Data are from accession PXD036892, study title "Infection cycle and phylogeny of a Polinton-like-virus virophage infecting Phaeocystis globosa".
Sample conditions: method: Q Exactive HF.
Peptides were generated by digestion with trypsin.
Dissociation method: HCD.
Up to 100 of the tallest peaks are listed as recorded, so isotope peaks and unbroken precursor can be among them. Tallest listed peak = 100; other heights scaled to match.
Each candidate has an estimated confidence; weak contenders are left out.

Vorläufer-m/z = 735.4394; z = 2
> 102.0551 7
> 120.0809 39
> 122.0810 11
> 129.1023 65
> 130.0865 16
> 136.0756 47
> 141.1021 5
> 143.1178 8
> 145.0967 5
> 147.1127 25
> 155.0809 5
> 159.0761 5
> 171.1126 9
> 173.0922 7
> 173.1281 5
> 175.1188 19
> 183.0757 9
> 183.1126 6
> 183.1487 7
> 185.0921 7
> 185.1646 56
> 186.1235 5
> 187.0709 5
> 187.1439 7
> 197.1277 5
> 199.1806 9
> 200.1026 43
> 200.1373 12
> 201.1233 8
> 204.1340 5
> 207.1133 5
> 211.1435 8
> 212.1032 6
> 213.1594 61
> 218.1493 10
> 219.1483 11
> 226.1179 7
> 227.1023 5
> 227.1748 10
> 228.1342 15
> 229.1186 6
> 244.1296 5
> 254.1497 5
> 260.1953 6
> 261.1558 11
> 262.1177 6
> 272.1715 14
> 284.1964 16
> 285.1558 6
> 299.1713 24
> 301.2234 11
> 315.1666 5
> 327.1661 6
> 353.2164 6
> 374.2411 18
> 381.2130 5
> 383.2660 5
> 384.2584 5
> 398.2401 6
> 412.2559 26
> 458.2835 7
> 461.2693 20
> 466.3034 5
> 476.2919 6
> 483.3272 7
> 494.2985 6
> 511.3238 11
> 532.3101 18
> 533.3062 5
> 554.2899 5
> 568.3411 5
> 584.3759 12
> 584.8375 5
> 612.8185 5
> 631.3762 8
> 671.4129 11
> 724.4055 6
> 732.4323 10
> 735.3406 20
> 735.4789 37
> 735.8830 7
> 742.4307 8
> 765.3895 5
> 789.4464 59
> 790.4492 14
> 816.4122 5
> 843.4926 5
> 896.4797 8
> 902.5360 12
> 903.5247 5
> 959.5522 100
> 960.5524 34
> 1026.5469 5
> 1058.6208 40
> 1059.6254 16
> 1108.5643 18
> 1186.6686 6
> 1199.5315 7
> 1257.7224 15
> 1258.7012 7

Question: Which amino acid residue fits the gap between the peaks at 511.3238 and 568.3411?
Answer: A difference of 57.0173 is observed; it matches glycine (G), residue mass 57.0215.

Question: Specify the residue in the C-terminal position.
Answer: Lysine, symbol K.

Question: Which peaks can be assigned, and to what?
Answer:
y1-H2O: 129.1023
y1-NH3: 130.0865
int. VA-CO: 143.1178
y1: 147.1127
int. GT: 159.0761
int. VA: 171.1126
a2: 185.1646
int. AQ: 200.1026
y2-H2O: 200.1373
y2-NH3: 201.1233
b2: 213.1594
y2: 218.1493
int. SGV-H2O: 226.1179
int. QV: 228.1342
int. SGV: 244.1296
b3: 284.1964
int. QVG: 285.1558
int. VAQ: 299.1713
int. VASG: 315.1666
y4: 374.2411
a4: 384.2584
int. VAQV: 398.2401
b4: 412.2559
y5: 461.2693
a5: 483.3272
b5-NH3: 494.2985
b5: 511.3238
y6: 532.3101
b6: 568.3411
y13-H2O++: 584.8375
y7: 631.3762
y8: 732.4323
y9: 789.4464
y9 13C: 790.4492
y10: 902.5360
y11: 959.5522
y11 13C: 960.5524
y12: 1058.6208
y12 13C: 1059.6254
y13: 1186.6686
y14: 1257.7224

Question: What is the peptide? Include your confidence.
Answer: LVAQVGIGTVASGVAK (99%)

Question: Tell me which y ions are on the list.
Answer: y1, y2, y4, y5, y6, y7, y8, y9, y10, y11, y12, y13 and y14.